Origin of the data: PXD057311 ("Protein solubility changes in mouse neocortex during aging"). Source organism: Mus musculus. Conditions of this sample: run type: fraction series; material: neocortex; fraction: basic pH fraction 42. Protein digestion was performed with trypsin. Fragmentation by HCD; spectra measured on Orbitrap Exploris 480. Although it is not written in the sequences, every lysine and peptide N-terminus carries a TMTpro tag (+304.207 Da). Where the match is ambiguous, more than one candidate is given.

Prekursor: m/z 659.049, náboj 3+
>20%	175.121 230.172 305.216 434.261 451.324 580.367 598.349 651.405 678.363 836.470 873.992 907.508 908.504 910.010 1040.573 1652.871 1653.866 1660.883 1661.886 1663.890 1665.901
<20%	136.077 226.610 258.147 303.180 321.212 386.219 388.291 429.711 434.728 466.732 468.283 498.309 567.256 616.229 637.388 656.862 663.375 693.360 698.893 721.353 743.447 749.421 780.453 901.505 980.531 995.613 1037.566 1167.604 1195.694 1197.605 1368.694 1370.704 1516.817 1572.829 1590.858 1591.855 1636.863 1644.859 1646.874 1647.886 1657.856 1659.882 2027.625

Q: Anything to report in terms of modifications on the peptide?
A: No reportable modification.

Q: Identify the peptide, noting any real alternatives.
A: EKEAEEAEK
Estimated probability: 99%
Other candidates: none in contention

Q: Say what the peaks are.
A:
mz,ion
451.324,y_1
580.367,y_2
651.405,y_3
780.453,y_4
980.531,y_6
434.261,b_1
995.613,b_3
498.309,b_3^2
1195.694,b_5
598.349,b_5^2
305.216,cleaved tag

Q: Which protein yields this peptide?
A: RWD domain-containing protein 1 (Rwdd1, Q9CQK7), residues 130 to 138.

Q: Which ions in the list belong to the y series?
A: y1, y2, y3, y4 and y6.

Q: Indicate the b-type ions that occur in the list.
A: b1, b3 and b5.